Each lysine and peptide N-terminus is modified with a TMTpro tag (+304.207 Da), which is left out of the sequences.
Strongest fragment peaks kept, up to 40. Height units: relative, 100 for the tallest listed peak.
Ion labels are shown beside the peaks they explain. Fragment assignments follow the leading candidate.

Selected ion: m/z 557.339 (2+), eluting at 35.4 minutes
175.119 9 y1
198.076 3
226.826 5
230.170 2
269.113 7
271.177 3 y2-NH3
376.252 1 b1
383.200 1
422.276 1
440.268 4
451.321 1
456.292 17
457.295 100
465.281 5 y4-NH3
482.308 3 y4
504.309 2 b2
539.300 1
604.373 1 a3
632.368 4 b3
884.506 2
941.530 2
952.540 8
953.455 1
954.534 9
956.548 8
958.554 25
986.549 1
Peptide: AQQPPIR [0.90]
Modifications: only the fixed ones
Chemical formula: C43[13C]7H85N13[15N]2O13
Intensity explained: 12%
Backbone bonds with an ion: 4 of 6
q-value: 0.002
Stretches of unproven order: P4-I6

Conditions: Proteins were cut into peptides with trypsin. Mass spectrometer: Orbitrap Fusion Lumos.